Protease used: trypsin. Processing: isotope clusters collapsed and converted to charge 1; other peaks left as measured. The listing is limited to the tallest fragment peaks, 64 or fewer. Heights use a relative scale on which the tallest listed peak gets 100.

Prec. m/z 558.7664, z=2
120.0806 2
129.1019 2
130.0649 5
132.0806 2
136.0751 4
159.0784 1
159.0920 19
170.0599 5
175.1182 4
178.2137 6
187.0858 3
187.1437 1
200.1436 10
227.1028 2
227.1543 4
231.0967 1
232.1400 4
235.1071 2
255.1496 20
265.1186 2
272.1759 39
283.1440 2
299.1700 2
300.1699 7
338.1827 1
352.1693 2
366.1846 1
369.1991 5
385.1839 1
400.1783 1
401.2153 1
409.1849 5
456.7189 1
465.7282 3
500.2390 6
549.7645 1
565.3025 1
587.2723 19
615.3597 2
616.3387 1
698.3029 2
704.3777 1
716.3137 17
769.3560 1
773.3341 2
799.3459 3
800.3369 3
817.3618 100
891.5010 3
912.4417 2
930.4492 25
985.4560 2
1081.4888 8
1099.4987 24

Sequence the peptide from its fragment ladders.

The precursor m/z of 558.7664 at charge 2+ translates to a neutral mass of 1115.518 Da.

Reading the y ions from the C-terminus, with water plus a proton (19.018) as the start:
y1 175.1182: +156.1004 = R
y2 232.1400: +57.0218 = G
y3 369.1991: +137.0591 = H
y4 500.2390: +131.0399 = M
y5 587.2723: +87.0333 = S
y6 716.3137: +129.0414 = E
y7 817.3618: +101.0481 = T
y8 930.4492: +113.0874 = L/I
What remains between the final y ion and the whole peptide (MH+)? 186.08 = W

Start at 1.007 (a proton) and follow the b series from the N-terminus:
b2 300.1699: +299.1626 = a gap that could be L/I + W
b3 401.2153: +101.0454 = T

This spectrum was matched to WLTESMHGR, which has a computed mass of 1115.518 Da. Telling L from I takes more than these masses.

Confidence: near certain, 99%
Fragment ions: 175.1182 (y1 +R), 232.1400 (y2 +G), 369.1991 (y3 +H), 500.2390 (y4 +M), 587.2723 (y5 +S), 716.3137 (y6 +E), 817.3618 (y7 +T), 409.1849 (y7^2), 930.4492 (y8 +L), 465.7282 (y8^2), 300.1699 (b2 +WL), 401.2153 (b3 +T), 352.1693 (y3-NH3), 698.3029 (y6-H2O), 799.3459 (y7-H2O), 800.3369 (y7-NH3), 400.1783 (y7-H2O^2), 912.4417 (y8-H2O), 456.7189 (y8-H2O^2), 272.1759 (a2), 549.7645 (precursor-H2O^2), 231.0967 (internal TE), 159.0920 (immonium W)